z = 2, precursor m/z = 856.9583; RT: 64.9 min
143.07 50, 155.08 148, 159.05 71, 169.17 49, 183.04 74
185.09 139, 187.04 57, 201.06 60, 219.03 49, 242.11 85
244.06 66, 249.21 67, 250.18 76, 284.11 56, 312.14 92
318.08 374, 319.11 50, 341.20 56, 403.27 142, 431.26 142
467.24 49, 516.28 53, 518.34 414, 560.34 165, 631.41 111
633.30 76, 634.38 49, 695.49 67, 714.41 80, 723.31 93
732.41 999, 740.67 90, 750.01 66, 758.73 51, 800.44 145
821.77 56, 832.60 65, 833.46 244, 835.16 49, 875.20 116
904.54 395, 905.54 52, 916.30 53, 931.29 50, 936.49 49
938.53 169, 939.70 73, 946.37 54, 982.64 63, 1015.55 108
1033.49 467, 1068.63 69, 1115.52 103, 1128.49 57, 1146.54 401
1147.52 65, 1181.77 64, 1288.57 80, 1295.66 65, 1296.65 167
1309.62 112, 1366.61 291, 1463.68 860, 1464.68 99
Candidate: LK(+8.01)PGYLEATVDWFR(+10.01)
Assignment confidence: secure
Modified residues: a heavy SILAC label on K2 and a heavy SILAC label on R14 | Formula: C69[13C]12H119N13[15N]6O21 | Error: -1.9 ppm | Intensity explained: 59% | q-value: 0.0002 | From protein: Inorganic pyrophosphatase (PPA1, Q15181) | Protein positions: 178-191 | Measured neutral mass: 1711.902 Da
Annotated peaks: 159.05: imm W; 185.09: y1; 250.18: b2; 518.34: y3; 633.30: y4; 714.41: y5-H2O; 723.31: y12-H2O++; 732.41: y5; 800.44: y13++; 833.46: y6; 904.54: y7; 905.54: y7 M+1; 1015.55: y8-H2O; 1033.49: y8; 1128.49: y9-H2O; 1146.54: y9; 1147.52: y9 M+1; 1309.62: y10; 1366.61: y11; 1463.68: y12; 1464.68: y12 M+1

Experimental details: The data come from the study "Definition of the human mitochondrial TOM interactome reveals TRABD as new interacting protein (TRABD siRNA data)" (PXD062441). Source species: Homo sapiens. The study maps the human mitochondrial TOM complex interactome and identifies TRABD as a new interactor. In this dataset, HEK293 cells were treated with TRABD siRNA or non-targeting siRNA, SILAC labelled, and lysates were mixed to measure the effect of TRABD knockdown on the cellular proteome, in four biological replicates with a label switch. Recorded for this sample: strain: HEK293 Flp-In T-REx; material: whole cell lysate; medium: SILAC DMEM high glucose with 10% dialyzed FBS; time: 72 h after siRNA transfection; silac mix: TRABD siRNA versus non-targeting siRNA. Proteins were cut into peptides with trypsin. Precursors were fragmented using HCD; instrument: Orbitrap Ascend. Fragments were measured at unit resolution, so match them within 0.5 m/z.